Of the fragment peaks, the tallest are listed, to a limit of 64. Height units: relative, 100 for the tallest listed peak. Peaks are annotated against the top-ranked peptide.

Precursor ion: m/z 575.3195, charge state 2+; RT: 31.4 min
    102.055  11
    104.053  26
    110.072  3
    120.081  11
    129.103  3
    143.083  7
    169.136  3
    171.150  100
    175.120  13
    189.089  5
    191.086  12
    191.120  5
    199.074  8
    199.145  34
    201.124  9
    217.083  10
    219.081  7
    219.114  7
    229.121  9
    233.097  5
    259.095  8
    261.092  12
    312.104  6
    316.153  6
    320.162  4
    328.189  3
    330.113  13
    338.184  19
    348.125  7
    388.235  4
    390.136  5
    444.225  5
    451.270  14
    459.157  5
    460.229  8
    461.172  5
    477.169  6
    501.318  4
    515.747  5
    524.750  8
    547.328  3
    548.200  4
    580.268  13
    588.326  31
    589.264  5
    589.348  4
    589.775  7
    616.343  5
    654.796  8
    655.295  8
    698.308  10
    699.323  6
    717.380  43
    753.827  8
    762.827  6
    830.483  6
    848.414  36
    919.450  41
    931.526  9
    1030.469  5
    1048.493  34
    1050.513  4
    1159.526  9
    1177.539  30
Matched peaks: 175.120 -> y1 +R; 388.235 -> y4 +VGG; 501.318 -> y5 +I; 616.343 -> y6 +D; 830.483 -> y8 +IT; 931.526 -> y9 +T; 219.114 -> b2 +FA; 320.162 -> b3 +T; 191.120 -> a2; 120.081 -> immonium F
Potential peptides:
- FATITDIVGGR (confidence 85%)
Chemical formula: C51H84N14O16; Explained intensity: 9%; Observed mass: 1148.624 Da; Cleavage: one end was not made by the enzyme

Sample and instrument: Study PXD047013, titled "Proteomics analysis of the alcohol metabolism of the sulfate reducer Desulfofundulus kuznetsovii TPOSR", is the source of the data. Species of origin: Desulfofundulus sp. TPOSR. Sample details: strain: TPOSR (DSM 110707); genome: GCF_011393055.1; material: cells; treatment: methanol (20 mM) as electron donor; time: mid-exponential phase. Proteolytic enzyme: trypsin. Run on Orbitrap Exploris 480, fragmented with HCD.